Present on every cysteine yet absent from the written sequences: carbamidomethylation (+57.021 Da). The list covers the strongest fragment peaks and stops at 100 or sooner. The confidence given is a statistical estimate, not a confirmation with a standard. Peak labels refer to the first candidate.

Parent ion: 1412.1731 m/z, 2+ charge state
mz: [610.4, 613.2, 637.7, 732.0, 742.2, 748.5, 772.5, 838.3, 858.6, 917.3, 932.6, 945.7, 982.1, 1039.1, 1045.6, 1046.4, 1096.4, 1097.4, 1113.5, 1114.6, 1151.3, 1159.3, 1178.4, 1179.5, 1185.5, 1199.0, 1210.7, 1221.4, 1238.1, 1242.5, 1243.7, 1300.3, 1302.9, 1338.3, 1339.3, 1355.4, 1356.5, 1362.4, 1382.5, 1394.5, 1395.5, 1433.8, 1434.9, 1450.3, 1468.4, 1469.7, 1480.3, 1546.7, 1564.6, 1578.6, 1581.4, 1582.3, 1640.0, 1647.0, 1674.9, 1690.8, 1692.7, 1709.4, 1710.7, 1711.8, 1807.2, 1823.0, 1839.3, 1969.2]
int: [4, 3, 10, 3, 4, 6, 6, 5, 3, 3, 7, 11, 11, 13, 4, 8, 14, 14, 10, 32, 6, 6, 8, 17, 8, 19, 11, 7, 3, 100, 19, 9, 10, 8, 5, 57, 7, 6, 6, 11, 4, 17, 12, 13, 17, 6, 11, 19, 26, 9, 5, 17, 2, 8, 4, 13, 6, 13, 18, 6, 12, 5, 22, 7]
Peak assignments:
- 1114.6: y9
- 1185.5: y10
- 1242.5: y11
- 1710.7: y15
- 1113.5: b9
- 1097.4: y9-NH3
- 838.3: b7-H2O
- 1338.3: b11-NH3
- 1564.6: b13-NH3
- 1096.4: b9-NH3 or y9-H2O
- 1355.4: b11 or y12
- 1468.4: b12 or y13
- 1243.7: y11 iso1
- 1339.3: b11-NH3 iso1
- 1711.8: y15 iso1
Proposed peptides: {"YTEISFDEQNQIIGANM(ox)STYLLEK": 0.90}
Modifications: oxidation on M17
Molecular formula: C124H191N29O44S
Precursor error: -0.1 ppm
Matched intensity: 44%
Bond coverage: 4 of 23
Organism: Homo sapiens
Precursor neutral mass: 2822.332 Da

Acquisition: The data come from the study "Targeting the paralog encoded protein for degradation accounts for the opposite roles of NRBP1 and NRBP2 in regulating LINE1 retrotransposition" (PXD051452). Sampled organism(s): Homo sapiens. Recorded for this sample: strain: MCF-7; material: cells; extract: immunoprecipitate, in-gel trypsin digest. The protease used was trypsin. Fragment m/z values are accurate only to about 0.5.